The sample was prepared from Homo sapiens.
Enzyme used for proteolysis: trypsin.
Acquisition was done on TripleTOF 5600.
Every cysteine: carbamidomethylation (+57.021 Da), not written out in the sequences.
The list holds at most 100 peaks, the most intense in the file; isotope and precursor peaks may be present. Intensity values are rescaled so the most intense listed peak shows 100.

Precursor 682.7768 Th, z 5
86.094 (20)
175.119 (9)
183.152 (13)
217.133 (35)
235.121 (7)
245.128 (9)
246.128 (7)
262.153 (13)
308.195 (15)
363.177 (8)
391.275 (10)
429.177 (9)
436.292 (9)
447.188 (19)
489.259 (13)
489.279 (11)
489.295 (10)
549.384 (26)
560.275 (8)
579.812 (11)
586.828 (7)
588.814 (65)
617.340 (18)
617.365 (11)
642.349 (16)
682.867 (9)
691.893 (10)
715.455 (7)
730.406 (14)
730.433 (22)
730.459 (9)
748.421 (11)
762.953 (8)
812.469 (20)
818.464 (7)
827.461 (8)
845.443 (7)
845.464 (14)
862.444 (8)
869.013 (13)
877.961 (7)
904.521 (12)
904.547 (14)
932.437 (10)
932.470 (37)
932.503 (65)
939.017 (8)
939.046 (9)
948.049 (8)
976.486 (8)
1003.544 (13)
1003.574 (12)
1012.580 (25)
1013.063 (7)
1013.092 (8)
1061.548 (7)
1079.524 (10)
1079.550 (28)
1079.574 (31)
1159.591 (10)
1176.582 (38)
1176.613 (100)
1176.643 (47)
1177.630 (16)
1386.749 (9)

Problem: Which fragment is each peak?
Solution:
ion	m/z
y1	175.119
y2	262.153
y4	489.279
y5	617.340
y6	730.433
y7	845.443
y8	932.470
y9	1079.550
y10	1176.613
y10²⁺	588.814
y12	1386.749
b4	436.292
b5	549.384
b15²⁺	812.469
b16²⁺	869.013
b17²⁺	904.521
b18²⁺	948.049
b19²⁺	1012.580
y2-NH3	245.128
y9-H2O	1061.548
y10-NH3	1159.591
y10-H2O²⁺	579.812
b7-H2O	715.455
b18-H2O²⁺	939.046
b19-H2O²⁺	1003.544
internal PH	235.121
internal QPH	363.177
internal PFSD	447.188
internal PFSDL	560.275
immonium L/I	86.094

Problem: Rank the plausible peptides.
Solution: KLPPLPSLTSQPHQVLASEPIPFSDLQQVSR
Reliability: almost certain, 99%
Competing matches: none in contention

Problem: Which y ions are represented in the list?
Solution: y1, y2, y4, y5, y6, y7, y8, y9, y10 and y12.